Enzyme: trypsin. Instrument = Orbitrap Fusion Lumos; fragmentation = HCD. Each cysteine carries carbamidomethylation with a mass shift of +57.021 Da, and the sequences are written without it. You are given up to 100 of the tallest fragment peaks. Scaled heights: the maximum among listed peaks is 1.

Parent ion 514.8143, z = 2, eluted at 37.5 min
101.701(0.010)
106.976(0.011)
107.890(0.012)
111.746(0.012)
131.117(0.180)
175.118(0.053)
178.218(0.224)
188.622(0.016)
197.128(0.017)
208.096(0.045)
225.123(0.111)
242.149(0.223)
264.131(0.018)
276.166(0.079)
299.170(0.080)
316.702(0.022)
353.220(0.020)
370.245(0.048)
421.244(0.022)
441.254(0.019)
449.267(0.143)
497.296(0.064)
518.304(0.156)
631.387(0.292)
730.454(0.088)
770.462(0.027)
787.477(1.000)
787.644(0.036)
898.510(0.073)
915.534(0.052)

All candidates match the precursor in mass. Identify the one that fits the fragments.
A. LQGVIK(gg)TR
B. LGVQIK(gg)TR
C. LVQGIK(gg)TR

A, peptide LQGVIK(gg)TR. Matched b and y ions per candidate: 9 for A, 5 for B and 5 for C.

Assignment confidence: 0.99
Labelled peaks: 787.477: y6; 631.387: y4; 242.149: b2; 518.304: y3; 449.267: y7-H2O^2; 225.123: b2-NH3; 730.454: y5; 299.170: b3; 276.166: y2; 898.510: y7-NH3; 175.118: y1; 915.534: y7